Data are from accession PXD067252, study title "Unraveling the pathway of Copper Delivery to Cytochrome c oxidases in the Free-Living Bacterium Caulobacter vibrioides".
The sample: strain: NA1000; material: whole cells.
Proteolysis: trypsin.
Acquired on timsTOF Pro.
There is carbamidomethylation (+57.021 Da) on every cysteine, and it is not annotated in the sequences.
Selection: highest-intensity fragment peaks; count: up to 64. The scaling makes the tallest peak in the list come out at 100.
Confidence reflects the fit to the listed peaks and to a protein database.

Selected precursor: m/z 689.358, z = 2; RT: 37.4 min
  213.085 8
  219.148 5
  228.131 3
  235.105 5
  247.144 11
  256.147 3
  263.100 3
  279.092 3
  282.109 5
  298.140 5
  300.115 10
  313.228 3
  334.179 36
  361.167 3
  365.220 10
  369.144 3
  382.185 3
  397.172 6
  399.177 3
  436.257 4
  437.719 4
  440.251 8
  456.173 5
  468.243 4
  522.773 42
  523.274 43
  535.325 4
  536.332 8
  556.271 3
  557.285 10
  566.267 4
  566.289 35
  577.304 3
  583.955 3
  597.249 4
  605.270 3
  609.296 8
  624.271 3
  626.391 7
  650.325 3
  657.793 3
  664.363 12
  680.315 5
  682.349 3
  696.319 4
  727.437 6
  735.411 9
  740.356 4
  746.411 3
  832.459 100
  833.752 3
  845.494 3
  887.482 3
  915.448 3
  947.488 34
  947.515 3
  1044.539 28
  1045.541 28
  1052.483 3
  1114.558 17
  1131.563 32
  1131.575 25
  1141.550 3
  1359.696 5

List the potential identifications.
VFSPDPAEVAFAK (99%)

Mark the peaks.
ion	m/z
y8	832.459
y10²⁺ M+1	523.274
y10²⁺	522.773
b3	334.179
y11²⁺	566.289
y9	947.488
y11	1131.563
y10 M+1	1045.541
y10	1044.539
y11-NH3	1114.558
y6	664.363
b2	247.144
y3	365.220
y11-H2O²⁺	557.285
y7	735.411
internal-SPDP	397.172
internal-PAE	298.140
a2	219.148
y4	436.257
y5	535.325
internal-PAEVA	468.243

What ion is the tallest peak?
m/z 832.459, ion y8, the last 8 residues (PAEVAFAK), charge 1+.

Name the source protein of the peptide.
Citrate lyase beta subunit (CCNA_03094, A0A0H3CAR4), residues 289 to 301.

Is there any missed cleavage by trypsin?
None.

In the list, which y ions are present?
y3, y4, y5, y6, y7, y8, y9, y10 and y11.